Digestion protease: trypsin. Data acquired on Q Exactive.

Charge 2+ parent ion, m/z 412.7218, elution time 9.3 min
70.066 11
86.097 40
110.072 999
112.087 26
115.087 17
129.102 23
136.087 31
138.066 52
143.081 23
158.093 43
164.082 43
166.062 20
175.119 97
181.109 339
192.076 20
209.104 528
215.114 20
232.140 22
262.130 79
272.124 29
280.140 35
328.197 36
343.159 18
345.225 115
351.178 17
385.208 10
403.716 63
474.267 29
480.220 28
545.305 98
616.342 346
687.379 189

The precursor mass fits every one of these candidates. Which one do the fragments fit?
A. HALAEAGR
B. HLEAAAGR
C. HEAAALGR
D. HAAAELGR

D, HAAAELGR.

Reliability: confident
What each peak is:
175.119  y1
232.140  y2
345.225  y3
474.267  y4
545.305  y5
616.342  y6
687.379  y7
209.104  b2
280.140  b3
351.178  b4
480.220  b5
158.093  y1-NH3
215.114  y2-NH3
328.197  y3-NH3
262.130  b3-H2O
181.109  a2
403.716  precursor-H2O++
115.087  int. AA-CO
143.081  int. AA
272.124  int. AAE
343.159  int. AAAE
385.208  int. AAEL
86.097  immonium L/I
110.072  immonium H
112.087  immonium R-NH3